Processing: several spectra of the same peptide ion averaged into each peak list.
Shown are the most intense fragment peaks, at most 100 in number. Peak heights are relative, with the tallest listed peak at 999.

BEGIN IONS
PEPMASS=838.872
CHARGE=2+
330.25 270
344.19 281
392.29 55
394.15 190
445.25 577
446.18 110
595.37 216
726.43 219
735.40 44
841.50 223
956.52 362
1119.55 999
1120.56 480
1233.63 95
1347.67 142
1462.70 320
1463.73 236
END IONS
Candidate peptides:
1. TLDDIYDDMVEYGK (almost certain)
Modified residues: none | Chemical formula: C73H109N15O28S | Matched intensity: 86% | Cleavages seen: 8 of 13 | Residues the ladder does not order: T1-L2, V10-K14
Marked peaks:
330.25 b3
445.25 b4
446.18 b4+i
595.37 y5
726.43 y6
841.50 y7
956.52 y8
1119.55 y9
1120.56 y9+i
1347.67 y11
1462.70 y12
1463.73 y12+i

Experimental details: In terms of species, the sample is from Zea mays. Acquired with HCD fragmentation. MS2 resolution: low (0.5 m/z tolerance).